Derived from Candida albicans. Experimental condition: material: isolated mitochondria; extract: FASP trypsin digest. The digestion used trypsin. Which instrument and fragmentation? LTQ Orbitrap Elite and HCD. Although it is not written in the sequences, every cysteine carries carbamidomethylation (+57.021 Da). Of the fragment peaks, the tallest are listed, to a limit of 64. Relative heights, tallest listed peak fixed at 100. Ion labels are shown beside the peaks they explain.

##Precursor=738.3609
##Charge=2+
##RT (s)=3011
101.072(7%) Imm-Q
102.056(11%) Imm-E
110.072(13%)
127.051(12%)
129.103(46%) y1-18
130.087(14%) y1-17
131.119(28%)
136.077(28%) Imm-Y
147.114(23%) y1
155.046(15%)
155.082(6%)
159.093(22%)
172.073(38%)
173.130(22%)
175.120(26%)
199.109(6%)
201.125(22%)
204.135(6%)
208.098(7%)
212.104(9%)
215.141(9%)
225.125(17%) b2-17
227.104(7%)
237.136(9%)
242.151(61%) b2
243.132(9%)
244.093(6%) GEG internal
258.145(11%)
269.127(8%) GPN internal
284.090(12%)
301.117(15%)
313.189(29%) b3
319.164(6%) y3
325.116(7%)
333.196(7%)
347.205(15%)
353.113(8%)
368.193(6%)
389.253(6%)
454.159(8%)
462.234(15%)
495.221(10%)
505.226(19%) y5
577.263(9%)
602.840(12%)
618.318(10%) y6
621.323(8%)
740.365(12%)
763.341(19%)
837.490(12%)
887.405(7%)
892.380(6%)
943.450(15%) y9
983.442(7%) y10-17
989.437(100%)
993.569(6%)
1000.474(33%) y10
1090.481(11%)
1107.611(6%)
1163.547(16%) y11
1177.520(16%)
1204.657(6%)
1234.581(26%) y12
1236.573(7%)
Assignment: IQAYGPNNLGEGDK
ID confidence: 0.99
Alternatives: nothing close
PTMs: none
Matched intensity: 38%
Organism: Candida albicans
Neutral mass: 1474.707 Da
Stretches of unproven order: I1-Q2, P6-N8, G10-E11, G12-D13